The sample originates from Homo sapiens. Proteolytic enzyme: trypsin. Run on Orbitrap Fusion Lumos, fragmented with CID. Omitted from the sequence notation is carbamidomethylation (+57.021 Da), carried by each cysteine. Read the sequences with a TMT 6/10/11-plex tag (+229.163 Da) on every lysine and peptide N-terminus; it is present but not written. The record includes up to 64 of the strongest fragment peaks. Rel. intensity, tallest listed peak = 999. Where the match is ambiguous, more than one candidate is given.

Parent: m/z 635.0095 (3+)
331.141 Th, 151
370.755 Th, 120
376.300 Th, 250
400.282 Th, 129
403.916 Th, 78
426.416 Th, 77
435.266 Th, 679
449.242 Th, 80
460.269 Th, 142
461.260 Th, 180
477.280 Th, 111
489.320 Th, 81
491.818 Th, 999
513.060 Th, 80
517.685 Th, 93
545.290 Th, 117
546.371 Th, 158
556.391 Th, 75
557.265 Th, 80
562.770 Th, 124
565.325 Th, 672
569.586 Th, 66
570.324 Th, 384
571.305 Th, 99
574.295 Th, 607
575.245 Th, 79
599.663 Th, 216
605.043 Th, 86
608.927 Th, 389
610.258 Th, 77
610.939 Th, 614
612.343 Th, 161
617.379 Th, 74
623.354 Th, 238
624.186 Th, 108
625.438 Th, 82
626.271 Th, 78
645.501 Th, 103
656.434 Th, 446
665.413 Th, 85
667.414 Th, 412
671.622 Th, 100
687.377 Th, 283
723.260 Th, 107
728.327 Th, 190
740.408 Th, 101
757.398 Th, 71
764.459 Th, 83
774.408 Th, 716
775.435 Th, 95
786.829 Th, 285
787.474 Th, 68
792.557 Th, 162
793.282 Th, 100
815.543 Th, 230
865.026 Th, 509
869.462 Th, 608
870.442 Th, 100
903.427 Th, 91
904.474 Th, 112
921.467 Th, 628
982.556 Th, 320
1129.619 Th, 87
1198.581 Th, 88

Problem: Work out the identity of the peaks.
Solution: y7+ = 774.408 | y8+ = 921.467 | b6+ = 869.462 | y5+ = 574.295 | b7+ = 982.556 | y6+ = 687.377 | y8++ = 461.260 | b4+ = 612.343 | y4+ = 460.269 | b2+ = 400.282 | y8-NH3+ = 904.474 | b5+ = 740.408 | b8+ = 1129.619 | y5-NH3+ = 557.265 | y7-NH3+ = 757.398

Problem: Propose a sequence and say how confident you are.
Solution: GLPDQELFSLNEGVR - 99%